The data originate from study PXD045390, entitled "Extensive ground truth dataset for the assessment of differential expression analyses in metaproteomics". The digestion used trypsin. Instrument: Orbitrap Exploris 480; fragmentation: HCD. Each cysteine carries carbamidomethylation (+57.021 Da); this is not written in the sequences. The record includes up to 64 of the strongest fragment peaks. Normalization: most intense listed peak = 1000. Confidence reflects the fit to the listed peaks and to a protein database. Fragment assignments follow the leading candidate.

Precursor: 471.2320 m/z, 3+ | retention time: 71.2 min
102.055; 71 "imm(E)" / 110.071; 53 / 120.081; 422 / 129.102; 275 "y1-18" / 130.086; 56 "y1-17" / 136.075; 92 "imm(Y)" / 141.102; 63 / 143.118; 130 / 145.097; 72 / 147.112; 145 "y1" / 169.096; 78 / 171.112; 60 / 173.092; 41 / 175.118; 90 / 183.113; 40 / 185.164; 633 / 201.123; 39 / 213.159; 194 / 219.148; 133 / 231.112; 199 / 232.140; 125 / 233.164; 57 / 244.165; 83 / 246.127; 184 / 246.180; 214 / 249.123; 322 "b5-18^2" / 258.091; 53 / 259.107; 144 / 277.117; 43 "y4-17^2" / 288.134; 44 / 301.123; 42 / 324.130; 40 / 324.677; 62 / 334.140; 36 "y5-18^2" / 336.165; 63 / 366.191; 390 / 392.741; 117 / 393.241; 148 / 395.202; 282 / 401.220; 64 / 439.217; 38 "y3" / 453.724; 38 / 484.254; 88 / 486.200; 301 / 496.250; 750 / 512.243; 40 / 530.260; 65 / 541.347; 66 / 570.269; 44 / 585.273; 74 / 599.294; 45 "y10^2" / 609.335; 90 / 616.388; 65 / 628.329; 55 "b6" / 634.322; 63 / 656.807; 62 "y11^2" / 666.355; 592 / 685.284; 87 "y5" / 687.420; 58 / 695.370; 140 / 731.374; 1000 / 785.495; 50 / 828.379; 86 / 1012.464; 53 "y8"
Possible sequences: {"VDGKDIVDMYEK": "90%"}
Explained intensity: 15% | Bonds covered: 7 of 11 | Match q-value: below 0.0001 | Measured neutral mass: 1410.674 Da | Residues the ladder does not order: G3-K4, D5-I6, D8-M9, Y10-E11
Probably co-isolated: EFGLTYGR [z=2] - y1 (175.118), y2 (232.140), y3 (395.202), y4 (496.250), y5 (609.335), y6 (666.355)